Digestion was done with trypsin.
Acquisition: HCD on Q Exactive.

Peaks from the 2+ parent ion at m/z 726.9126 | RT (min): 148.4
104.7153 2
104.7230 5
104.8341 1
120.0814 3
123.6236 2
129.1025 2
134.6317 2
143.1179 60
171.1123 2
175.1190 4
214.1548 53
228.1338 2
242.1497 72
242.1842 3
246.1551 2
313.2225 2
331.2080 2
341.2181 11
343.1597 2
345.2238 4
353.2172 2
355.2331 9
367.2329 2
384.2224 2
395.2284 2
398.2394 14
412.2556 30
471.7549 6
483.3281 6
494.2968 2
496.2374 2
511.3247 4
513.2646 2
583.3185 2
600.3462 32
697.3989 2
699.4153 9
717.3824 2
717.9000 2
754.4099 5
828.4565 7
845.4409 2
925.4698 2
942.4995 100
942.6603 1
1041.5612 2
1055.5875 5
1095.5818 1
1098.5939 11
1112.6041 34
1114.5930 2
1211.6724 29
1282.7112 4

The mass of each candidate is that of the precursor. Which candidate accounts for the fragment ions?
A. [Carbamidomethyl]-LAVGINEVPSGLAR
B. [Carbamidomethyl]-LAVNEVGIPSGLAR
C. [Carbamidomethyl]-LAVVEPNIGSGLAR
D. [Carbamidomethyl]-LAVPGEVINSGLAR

A. b and y ion matches: 17 for A, 9 for B, 8 for C and 8 for D.

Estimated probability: 85%
Peak assignments: 143.1179: a1, 171.1123: b1, 175.1190: y1, 214.1548: a2, 228.1338: internal IN, 242.1497: b2, 246.1551: y2, 313.2225: a3, 341.2181: b3, 343.1597: internal NEV, 384.2224: internal VGIN, 398.2394: b4, 471.7549: y9++, 483.3281: a5, 511.3247: b5, 583.3185: y6-NH3, 600.3462: y6, 699.4153: y7, 717.9000: parent-H2O++, 754.4099: b7, 828.4565: y8, 925.4698: y9-NH3, 942.4995: y9, 1055.5875: y10, 1095.5818: y11-NH3, 1112.6041: y11, 1211.6724: y12, 1282.7112: y13